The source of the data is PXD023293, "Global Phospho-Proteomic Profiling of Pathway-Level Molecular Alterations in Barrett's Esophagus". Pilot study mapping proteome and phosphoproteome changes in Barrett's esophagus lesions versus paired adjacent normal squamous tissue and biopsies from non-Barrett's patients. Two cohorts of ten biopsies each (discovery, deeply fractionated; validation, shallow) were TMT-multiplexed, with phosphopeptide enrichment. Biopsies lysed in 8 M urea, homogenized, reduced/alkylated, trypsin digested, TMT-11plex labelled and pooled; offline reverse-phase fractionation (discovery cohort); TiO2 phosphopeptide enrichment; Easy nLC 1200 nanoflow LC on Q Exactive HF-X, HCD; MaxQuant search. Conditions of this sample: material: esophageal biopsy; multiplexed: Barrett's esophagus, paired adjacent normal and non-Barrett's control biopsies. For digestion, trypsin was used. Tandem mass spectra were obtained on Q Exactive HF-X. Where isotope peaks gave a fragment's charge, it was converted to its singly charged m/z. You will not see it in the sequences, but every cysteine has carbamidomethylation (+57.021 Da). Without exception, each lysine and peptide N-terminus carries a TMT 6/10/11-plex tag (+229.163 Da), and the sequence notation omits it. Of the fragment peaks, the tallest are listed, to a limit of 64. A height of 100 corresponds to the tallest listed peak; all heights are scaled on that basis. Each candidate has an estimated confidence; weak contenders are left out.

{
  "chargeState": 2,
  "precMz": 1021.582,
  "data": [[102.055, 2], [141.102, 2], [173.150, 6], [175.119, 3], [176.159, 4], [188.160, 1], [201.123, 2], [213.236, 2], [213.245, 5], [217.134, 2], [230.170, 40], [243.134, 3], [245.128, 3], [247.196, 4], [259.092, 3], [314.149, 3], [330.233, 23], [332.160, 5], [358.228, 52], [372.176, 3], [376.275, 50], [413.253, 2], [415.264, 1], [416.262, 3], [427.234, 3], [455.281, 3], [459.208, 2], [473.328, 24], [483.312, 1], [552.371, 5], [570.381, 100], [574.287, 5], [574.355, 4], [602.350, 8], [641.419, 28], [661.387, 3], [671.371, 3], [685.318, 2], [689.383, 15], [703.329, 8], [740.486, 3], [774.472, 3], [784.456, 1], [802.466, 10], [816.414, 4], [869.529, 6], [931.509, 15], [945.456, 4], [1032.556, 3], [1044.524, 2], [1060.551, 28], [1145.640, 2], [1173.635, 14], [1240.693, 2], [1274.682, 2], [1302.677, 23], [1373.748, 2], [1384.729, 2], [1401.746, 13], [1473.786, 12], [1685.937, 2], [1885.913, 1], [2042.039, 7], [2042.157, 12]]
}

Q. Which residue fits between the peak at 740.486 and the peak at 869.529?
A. The observed gap, 129.043, agrees with the residue mass of glutamate (E), 129.043.

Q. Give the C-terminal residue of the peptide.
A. It is lysine (K).

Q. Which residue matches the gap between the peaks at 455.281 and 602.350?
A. The residue matching the gap of 147.069 is phenylalanine (F), residue mass 147.068.

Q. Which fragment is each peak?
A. 376.275 [y1], 473.328 [y2], 570.381 [y3], 641.419 [y4], 740.486 [y5], 869.529 [y6], 1240.693 [y9], 358.228 [b1], 455.281 [b2], 602.350 [b3], 689.383 [b4], 802.466 [b5], 931.509 [b6], 1060.551 [b7], 1173.635 [b8], 1302.677 [b9], 1401.746 [b10], 552.371 [y3-H2O], 671.371 [b4-H2O], 784.456 [b5-H2O], 1384.729 [b10-NH3], 330.233 [a1], 574.355 [a3], 661.387 [a4], 774.472 [a5], 1032.556 [a7], 1145.640 [a8], 1274.682 [a9], 1373.748 [a10], 2042.157 [prec], 201.123 [internal-SI], 217.134 [internal-PF-CO], 243.134 [internal-IE], 245.128 [internal-PF], 259.092 [internal-EE], 314.149 [internal-PFS-H2O], 332.160 [internal-PFS], 372.176 [internal-IEE], 459.208 [internal-SIEE], 574.287 [internal-PFSIE], 703.329 [internal-PFSIEE], 102.055 [E immonium], 230.170 [tag ion]

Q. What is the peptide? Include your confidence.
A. QPFSIEEIEVAPPK, confident

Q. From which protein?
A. All-trans-retinol dehydrogenase [NAD(+)] ADH7 (ADH7, P40394), residues 32 to 45.

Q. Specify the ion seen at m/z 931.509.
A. The peak at m/z 931.509 is the ion b6, which here means the first 6 residues (QPFSIE), charge 1+.

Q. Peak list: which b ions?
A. b1, b2, b3, b4, b5, b6, b7, b8, b9 and b10.

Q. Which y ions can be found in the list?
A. y1, y2, y3, y4, y5, y6 and y9.